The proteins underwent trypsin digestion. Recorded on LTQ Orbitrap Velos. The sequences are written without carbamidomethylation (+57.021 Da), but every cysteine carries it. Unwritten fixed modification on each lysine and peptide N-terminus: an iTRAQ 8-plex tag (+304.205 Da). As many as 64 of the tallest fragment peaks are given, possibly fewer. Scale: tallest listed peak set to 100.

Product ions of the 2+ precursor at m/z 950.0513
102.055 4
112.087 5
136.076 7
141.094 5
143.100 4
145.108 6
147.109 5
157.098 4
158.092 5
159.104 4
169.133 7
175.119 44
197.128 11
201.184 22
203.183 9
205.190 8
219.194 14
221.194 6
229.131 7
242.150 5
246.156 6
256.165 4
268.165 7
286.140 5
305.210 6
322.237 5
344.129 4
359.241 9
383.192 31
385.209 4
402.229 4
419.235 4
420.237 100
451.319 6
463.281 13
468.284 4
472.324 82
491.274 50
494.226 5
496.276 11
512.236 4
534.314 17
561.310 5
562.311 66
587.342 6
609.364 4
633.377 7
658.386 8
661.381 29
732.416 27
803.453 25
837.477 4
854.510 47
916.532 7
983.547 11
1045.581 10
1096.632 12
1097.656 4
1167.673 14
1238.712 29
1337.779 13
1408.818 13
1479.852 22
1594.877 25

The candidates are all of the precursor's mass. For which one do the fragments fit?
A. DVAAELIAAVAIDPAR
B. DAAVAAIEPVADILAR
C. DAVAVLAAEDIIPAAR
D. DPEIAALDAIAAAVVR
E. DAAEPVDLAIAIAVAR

B, namely DAAVAAIEPVADILAR. Per candidate, the matched b and y ions number 6 for A, 22 for B, 8 for C, 3 for D and 8 for E.

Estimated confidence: confident
Marked peaks:
imm(E)	102.055
imm(R-NH3)	112.087
y1-NH3	158.092
PV-CO internal	169.133
y1	175.119
PV internal	197.128
y2-NH3	229.131
AAV internal	242.150
y2	246.156
AAI internal	256.165
PVA internal	268.165
VAD internal	286.140
tag ion	305.210
y3	359.241
PVAD internal	383.192
AAIE internal	385.209
b1	420.237
a2	463.281
y4	472.324
b2	491.274
PVADI internal	496.276
a3	534.314
b3	562.311
y5	587.342
PVADIL internal	609.364
y6	658.386
b4	661.381
b5	732.416
b6	803.453
y8-NH3	837.477
y8	854.510
b7	916.532
y9	983.547
b8	1045.581
y10	1096.632
y11	1167.673
y12	1238.712
y13	1337.779
y14	1408.818
y15	1479.852